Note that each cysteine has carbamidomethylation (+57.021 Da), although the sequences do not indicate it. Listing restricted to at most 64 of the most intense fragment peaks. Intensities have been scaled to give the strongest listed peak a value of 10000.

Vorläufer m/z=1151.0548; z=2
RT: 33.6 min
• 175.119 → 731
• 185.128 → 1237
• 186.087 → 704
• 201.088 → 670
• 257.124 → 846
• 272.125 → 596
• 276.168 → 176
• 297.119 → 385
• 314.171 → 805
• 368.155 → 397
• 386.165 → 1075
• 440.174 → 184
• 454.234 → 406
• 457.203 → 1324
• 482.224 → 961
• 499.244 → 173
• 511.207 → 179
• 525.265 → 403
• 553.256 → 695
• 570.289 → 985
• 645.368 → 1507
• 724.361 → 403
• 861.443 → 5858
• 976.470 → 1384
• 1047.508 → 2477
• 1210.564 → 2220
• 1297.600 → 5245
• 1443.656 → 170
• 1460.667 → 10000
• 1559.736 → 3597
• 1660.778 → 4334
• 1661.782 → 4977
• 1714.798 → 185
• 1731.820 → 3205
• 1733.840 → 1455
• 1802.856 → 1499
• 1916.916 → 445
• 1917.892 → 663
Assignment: IAEANAATVYSYADSEQQLTR 99%
Molecular formula: C98H153N27O37 | Calculated mass: 2300.0921 Da | Share of listed intensity explained: 90% | From protein: V-type proton ATPase subunit a (LMXM_23_1510, E9AWI3) | Order taken from the database: I1-A2, S15-E16, Q17-L19
Fragment assignments:
175.12 → y1+
185.13 → b2+
186.09 → internal AN
201.09 → internal AE
257.12 → internal QQ
272.13 → internal AEA
276.17 → y2+
314.17 → b3+
368.16 → internal EQQ-H2O
386.17 → internal EQQ
482.22 → b5-NH3+
570.29 → b6+
645.37 → y5+
724.36 → b8-H2O+
861.44 → y7+
976.47 → y8+
1047.51 → y9+
1210.56 → y10+
1297.60 → y11+
1460.67 → y12+
1559.74 → y13+
1660.78 → y14+
1661.78 → y14+ iso1
1714.80 → y15-NH3+
1731.82 → y15+
1802.86 → y16+
1916.92 → y17+

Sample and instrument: The sample material stems from Leishmania mexicana MHOM/GT/2001/U1103. Proteolysis: trypsin. The instrument in this experiment was Q Exactive.